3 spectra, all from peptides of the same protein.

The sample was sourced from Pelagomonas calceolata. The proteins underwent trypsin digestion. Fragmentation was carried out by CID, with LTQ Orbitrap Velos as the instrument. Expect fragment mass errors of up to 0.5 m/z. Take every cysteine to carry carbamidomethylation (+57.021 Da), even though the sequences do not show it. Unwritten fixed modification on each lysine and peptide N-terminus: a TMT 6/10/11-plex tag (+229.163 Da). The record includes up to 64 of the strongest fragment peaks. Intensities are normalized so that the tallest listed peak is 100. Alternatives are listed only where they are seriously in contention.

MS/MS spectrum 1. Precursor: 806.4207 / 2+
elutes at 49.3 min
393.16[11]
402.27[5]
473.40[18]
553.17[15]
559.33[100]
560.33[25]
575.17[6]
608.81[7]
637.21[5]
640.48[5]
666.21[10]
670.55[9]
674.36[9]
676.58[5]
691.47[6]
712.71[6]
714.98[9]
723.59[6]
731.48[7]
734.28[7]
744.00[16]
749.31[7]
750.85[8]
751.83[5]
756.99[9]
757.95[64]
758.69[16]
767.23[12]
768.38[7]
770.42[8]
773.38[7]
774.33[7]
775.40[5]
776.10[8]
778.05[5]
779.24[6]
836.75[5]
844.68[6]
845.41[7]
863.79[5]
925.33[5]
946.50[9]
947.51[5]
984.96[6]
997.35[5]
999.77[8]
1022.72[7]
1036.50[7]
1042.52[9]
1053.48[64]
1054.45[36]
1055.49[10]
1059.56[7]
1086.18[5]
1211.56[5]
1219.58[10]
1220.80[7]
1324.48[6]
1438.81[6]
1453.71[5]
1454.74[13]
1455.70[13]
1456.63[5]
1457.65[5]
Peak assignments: 559.33 y5, 674.36 y6, 731.48 y7, 845.41 y8, 946.50 y9, 1059.56 y10, 1219.58 y11, 393.16 b1, 553.17 b2, 666.21 b3, 767.23 b4, 1053.48 b7, 1211.56 b9, 1324.48 b10, 1042.52 y10-17, 749.31 b4-18, 1036.50 b7-17, 560.33 y5 iso1, 768.38 b4 iso1, 947.51 y9 iso1, 1054.45 b7 iso1
Suggested sequence: YCLTNGDTGIIR
Certainty: 99%
Not ruled out: none in contention

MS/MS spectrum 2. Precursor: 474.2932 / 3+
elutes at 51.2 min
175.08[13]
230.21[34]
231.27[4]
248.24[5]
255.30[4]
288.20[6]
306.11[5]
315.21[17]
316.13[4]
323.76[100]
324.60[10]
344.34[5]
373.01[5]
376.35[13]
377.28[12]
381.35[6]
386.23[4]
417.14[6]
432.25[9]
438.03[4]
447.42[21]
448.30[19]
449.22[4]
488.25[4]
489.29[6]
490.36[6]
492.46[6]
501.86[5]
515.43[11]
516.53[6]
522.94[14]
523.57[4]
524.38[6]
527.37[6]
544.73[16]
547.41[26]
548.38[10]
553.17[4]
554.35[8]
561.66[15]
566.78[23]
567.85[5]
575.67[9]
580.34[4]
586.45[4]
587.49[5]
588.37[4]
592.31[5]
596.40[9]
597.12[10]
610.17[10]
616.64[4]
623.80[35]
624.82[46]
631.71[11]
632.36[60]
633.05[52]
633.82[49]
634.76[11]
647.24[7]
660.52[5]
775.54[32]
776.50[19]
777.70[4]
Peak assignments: 175.08 y1, 323.76 y3^2, 381.35 y4^2, 522.94 y7^2, 547.41 b3, 660.52 b4, 775.54 b5, 566.78 b6^2, 623.80 b7^2, 548.38 b3 iso1, 776.50 b5 iso1
Suggested sequence: FAVLDKNR
Certainty: 99%
Not ruled out: none in contention

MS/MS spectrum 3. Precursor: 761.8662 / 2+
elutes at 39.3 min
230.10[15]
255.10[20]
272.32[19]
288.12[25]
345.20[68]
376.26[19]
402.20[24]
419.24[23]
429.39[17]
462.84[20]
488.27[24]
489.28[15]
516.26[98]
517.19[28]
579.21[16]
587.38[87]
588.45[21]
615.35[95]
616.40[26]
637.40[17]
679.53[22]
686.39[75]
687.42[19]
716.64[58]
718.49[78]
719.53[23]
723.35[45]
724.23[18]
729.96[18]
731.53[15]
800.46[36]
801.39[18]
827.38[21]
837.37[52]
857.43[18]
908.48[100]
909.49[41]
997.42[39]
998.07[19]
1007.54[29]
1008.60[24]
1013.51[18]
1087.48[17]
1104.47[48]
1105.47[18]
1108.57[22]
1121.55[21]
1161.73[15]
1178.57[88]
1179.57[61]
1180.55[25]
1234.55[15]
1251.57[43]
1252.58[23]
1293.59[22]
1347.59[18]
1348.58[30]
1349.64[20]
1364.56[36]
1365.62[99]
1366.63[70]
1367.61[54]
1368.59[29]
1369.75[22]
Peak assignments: 272.32 y2, 419.24 y3, 579.21 y4, 723.35 y6, 837.37 y7, 908.48 y8, 1007.54 y9, 1121.55 y10, 1178.57 y11, 345.20 b1, 402.20 b2, 516.26 b3, 615.35 b4, 686.39 b5, 800.46 b6, 857.43 b7, 1104.47 b9, 1251.57 b10, 1348.58 b11, 255.10 y2-17, 1087.48 b9-17, 1234.55 b10-17, 488.27 a3, 587.38 a4, 517.19 b3 iso1, 616.40 b4 iso1, 687.42 b5 iso1, 724.23 y6 iso1, 801.39 b6 iso1, 909.49 y8 iso1, 1008.60 y9 iso1, 1105.47 b9 iso1, 1179.57 y11 iso1, 1252.58 b10 iso1, 1349.64 b11 iso1
Suggested sequence: DGNVANGSCFPR
Certainty: 99%
Not ruled out: none in contention

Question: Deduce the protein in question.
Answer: Coatomer subunit alpha (PECAL_5P09340, A0A8J2X1H8).

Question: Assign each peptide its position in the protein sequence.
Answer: FAVLDKNR (455-462), YCLTNGDTGIIR (582-593), DGNVANGSCFPR (1006-1017).

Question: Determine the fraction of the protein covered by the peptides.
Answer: Coverage by residue: 32 of 1245 (3%).